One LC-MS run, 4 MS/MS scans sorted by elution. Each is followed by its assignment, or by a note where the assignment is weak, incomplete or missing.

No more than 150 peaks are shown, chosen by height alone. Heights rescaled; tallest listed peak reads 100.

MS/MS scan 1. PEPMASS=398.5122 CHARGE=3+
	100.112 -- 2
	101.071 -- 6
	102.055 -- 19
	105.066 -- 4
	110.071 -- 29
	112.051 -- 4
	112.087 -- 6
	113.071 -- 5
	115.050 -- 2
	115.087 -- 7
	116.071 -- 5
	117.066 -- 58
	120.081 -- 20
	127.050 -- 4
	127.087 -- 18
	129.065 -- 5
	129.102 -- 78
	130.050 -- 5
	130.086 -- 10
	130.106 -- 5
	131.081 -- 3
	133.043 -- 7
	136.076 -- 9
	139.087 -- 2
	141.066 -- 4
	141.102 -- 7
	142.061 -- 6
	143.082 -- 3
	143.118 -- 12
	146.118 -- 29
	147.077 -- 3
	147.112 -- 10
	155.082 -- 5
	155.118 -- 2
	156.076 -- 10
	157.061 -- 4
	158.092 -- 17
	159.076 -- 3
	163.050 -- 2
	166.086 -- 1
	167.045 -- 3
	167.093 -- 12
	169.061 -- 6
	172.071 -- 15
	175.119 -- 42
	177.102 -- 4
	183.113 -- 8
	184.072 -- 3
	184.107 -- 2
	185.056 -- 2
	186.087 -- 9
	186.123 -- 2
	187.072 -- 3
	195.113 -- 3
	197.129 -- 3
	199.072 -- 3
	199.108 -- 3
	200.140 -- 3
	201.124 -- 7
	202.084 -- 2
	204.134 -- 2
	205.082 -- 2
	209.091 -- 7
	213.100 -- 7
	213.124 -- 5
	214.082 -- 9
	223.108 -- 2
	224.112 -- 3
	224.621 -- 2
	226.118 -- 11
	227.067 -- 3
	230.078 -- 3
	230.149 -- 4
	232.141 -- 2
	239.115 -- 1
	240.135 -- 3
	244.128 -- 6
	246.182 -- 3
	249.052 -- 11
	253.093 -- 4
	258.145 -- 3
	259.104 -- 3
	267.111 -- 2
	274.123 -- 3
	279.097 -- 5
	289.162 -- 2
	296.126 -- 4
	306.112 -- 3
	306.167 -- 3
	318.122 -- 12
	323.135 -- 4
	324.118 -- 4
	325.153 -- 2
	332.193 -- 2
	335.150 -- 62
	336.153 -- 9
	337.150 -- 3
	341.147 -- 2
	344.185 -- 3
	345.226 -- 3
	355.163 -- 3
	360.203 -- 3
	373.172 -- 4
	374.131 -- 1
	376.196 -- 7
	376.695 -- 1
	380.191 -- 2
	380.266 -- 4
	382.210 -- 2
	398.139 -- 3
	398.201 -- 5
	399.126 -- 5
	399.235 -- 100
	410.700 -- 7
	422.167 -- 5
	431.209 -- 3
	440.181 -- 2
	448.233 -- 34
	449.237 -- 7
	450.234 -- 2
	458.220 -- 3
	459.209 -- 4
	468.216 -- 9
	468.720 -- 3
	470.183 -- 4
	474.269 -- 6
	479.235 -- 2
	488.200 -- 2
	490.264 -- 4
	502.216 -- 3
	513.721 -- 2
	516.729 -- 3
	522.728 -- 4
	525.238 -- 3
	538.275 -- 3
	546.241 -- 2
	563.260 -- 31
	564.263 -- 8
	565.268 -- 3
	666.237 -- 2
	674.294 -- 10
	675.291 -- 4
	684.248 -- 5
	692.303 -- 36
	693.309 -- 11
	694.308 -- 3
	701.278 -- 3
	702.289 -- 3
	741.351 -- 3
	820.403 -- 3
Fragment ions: [(102.06, "Imm-E"), (112.09, "Imm-R-17"), (117.07, "a1"), (133.04, "Imm-C(cam)"), (158.09, "y1-17"), (175.12, "y1"), (224.62, "y3^2"), (259.10, "b2"), (318.12, "y2-17"), (335.15, "y2"), (336.15, "y2 iso1"), (355.16, "internal DKE-18"), (373.17, "internal DKE"), (374.13, "b3"), (410.70, "y6^2"), (431.21, "y3-17"), (448.23, "y3"), (449.24, "y3 iso1"), (459.21, "y7-18^2"), (468.22, "y7^2"), (468.72, "y7^2 iso1"), (488.20, "internal DKED"), (516.73, "y8-17^2"), (525.24, "y8^2"), (563.26, "y4"), (564.26, "y4 iso1"), (565.27, "y4 iso2"), (674.29, "y5-18"), (692.30, "y5"), (693.31, "y5 iso1"), (694.31, "y5 iso2"), (820.40, "y6")]
Match: [Carbamidomethyl]-SNDKEDLC[Carbamidomethyl]R
Conf.: 90%

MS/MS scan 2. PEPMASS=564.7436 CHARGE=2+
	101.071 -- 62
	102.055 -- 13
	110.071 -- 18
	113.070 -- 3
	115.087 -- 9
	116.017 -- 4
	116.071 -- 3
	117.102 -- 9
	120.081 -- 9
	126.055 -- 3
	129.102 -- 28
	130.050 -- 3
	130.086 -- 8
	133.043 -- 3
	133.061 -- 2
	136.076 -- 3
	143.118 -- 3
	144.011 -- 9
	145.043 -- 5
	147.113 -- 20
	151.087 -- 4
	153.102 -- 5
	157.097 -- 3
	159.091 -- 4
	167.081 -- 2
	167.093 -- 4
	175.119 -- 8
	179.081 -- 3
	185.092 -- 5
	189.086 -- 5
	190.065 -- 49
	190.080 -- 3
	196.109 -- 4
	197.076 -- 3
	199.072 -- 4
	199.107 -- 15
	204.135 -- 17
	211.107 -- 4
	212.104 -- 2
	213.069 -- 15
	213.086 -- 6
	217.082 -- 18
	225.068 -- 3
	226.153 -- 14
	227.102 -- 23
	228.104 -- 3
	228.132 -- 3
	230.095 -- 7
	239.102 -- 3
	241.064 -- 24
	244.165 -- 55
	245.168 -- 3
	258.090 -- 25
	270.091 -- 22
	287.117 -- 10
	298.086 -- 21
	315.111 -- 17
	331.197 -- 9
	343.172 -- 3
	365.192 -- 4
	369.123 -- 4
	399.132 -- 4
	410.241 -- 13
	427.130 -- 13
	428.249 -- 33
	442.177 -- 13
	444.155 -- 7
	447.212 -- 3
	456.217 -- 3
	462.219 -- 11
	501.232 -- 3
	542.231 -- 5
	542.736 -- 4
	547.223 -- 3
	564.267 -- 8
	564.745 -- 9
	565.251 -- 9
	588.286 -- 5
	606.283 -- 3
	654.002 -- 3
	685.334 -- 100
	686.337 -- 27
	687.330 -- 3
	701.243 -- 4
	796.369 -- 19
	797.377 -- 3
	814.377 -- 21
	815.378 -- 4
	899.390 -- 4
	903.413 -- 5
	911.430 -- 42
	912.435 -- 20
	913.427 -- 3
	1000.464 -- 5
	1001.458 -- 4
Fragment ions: [(102.06, "Imm-E"), (129.10, "y1-18"), (130.09, "y1-17"), (133.04, "Imm-C(cam)"), (147.11, "y1"), (190.07, "a1"), (287.12, "a2"), (315.11, "b2"), (331.20, "y3"), (343.17, "y6^2"), (410.24, "y4-18"), (428.25, "y4"), (442.18, "internal C[Carbamidomethyl]PPS"), (444.16, "b3"), (447.21, "y8-18^2"), (456.22, "y8^2"), (564.75, "precursor^2"), (565.25, "precursor^2 iso1"), (588.29, "y5"), (685.33, "y6"), (686.34, "y6 iso1"), (701.24, "b5"), (796.37, "y7-18"), (797.38, "y7-18 iso1"), (814.38, "y7"), (815.38, "y7 iso1"), (911.43, "y8"), (912.44, "y8 iso1")]
Match: [Carbamidomethyl]-C[Carbamidomethyl]PEPC[Carbamidomethyl]PPSK
Conf.: 85%
Other contenders: [Carbamidomethyl]-C[Carbamidomethyl]PEPC[Carbamidomethyl]PSPK 5%
Two adjacent residues could be the other way round.

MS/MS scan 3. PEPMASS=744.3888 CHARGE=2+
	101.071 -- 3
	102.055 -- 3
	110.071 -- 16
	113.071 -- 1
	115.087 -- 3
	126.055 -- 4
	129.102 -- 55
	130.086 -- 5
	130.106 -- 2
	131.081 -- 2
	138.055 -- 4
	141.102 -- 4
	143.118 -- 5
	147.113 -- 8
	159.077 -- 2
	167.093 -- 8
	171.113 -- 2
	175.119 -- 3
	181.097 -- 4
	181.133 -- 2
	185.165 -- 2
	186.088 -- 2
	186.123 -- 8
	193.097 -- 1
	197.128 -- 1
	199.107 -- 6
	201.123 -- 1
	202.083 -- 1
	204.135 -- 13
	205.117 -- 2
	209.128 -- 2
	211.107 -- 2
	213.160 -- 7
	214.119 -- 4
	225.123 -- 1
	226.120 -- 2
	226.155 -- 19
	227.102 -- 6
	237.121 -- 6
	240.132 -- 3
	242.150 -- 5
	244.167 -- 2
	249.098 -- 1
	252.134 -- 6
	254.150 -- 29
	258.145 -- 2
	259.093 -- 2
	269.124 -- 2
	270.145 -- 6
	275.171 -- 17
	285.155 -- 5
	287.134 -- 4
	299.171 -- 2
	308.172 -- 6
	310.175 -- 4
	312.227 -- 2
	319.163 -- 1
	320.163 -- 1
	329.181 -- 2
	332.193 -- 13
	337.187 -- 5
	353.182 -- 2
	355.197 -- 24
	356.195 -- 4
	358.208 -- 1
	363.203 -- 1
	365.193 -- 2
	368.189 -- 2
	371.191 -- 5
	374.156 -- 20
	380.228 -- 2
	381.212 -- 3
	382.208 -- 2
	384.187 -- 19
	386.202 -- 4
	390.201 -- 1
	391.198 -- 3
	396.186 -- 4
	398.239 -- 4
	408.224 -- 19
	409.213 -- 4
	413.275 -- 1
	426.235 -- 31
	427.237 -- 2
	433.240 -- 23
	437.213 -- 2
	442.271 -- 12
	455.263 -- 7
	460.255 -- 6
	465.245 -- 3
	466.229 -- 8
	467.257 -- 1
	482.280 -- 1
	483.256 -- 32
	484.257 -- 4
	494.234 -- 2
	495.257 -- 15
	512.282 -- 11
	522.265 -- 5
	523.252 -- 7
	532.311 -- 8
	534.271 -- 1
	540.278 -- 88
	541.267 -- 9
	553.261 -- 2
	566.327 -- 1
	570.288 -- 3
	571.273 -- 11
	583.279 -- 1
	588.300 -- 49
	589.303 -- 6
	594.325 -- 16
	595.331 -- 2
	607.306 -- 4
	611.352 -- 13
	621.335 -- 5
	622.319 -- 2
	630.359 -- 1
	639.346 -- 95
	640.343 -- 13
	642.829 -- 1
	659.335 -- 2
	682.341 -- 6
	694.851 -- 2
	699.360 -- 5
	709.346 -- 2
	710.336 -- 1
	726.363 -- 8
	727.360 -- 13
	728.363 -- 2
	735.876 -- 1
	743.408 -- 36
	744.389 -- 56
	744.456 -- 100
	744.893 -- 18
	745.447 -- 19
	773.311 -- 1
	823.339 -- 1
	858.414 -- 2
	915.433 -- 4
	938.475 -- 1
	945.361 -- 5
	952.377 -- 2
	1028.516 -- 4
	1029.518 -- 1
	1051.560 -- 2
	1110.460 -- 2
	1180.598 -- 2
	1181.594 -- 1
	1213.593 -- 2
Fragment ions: [(101.07, "Imm-Q"), (102.06, "Imm-E"), (110.07, "Imm-H"), (129.10, "y1-18"), (130.09, "y1-17"), (130.11, "y1-18 iso1"), (143.12, "a2"), (147.11, "y1"), (171.11, "b2"), (186.12, "y2-18"), (204.14, "y2"), (258.15, "y3-17"), (275.17, "y3"), (308.17, "b3"), (386.20, "y4-17"), (437.21, "b4"), (460.26, "y5"), (534.27, "b10-18^2"), (607.31, "b11^2"), (630.36, "y7"), (642.83, "b12^2"), (659.34, "y12^2"), (694.85, "y13^2"), (735.88, "precursor-17^2"), (744.39, "precursor^2"), (744.89, "precursor^2 iso1"), (858.41, "b7"), (915.43, "b8"), (938.48, "y9"), (1028.52, "b9"), (1029.52, "b9 iso1"), (1051.56, "y10"), (1180.60, "y11"), (1181.59, "y11 iso1"), (1213.59, "b11")]
Match: VAHEINH[Carbamidomethyl]GIGQAGK
Conf.: 35%

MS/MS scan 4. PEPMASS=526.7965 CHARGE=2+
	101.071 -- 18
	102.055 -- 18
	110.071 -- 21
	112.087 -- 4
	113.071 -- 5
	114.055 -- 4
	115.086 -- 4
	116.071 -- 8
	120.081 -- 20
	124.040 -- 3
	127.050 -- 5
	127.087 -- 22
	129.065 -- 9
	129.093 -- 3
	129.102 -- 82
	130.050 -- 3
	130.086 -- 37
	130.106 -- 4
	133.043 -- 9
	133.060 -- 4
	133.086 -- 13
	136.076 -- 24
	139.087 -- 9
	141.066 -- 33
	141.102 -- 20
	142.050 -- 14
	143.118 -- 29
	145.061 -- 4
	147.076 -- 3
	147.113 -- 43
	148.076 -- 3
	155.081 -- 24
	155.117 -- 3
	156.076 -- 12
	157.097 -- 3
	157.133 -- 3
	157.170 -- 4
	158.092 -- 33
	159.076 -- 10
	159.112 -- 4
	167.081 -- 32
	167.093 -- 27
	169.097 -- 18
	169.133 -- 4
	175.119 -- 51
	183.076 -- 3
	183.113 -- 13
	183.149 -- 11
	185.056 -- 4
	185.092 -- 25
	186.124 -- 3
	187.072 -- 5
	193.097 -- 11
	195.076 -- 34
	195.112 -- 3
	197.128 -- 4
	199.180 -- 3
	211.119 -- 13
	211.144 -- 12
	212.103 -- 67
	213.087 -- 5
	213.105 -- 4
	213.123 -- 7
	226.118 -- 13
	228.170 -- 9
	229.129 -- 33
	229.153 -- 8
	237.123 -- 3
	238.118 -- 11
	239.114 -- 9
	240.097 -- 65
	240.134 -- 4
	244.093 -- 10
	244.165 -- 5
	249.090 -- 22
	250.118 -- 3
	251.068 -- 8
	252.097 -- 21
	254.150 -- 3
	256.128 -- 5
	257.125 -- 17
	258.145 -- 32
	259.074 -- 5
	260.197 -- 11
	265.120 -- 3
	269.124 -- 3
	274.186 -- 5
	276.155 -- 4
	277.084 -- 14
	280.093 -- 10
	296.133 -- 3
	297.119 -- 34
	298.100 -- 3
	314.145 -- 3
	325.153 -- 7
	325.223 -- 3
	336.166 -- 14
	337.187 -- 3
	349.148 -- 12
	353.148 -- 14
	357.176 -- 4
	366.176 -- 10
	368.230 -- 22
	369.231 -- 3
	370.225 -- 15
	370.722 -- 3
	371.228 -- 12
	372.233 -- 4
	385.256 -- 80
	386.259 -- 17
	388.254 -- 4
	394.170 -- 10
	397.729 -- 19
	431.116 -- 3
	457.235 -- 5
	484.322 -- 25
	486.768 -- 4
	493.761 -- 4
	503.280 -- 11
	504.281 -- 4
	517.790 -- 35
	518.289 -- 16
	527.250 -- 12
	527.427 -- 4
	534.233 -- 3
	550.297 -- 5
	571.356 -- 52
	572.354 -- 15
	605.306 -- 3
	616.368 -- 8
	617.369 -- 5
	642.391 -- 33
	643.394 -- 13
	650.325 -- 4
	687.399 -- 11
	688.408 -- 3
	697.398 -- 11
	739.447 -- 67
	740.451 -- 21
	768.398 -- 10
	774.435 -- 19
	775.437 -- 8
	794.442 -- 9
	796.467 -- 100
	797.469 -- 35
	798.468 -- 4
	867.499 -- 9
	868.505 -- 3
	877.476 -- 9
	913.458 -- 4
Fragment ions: [(101.07, "Imm-Q"), (112.09, "Imm-R-17"), (158.09, "a1"), (175.12, "y1"), (226.12, "internal AGP"), (229.13, "a2"), (238.12, "internal PAS-18"), (239.11, "b2-18"), (240.10, "b2-17"), (240.13, "internal ASV-18"), (256.13, "internal PAS"), (257.13, "b2"), (258.15, "internal ASV"), (296.13, "b3-18"), (297.12, "b3-17"), (314.15, "b3"), (368.23, "y3-17"), (369.23, "y3-17 iso1"), (370.23, "y7^2"), (385.26, "y3"), (386.26, "y3 iso1"), (394.17, "b4-17"), (484.32, "y4"), (517.79, "precursor-18^2"), (518.29, "precursor-18^2 iso1"), (571.36, "y5"), (572.35, "y5 iso1"), (642.39, "y6"), (643.39, "y6 iso1"), (650.33, "b7-18"), (739.45, "y7"), (740.45, "y7 iso1"), (796.47, "y8"), (797.47, "y8 iso1"), (798.47, "y8 iso2"), (867.50, "y9"), (868.51, "y9 iso1")]
Match: [Carbamidomethyl]-QAGPASVPLR
Conf.: 40%

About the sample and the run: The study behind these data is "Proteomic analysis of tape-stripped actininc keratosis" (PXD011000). Sample source (organism): Homo sapiens. Sample conditions: material: skin stratum corneum (tape strip); clinical group: actinic keratosis lesion. Digest: trypsin. For these measurements the instrument was Q Exactive and fragmentation was done by HCD.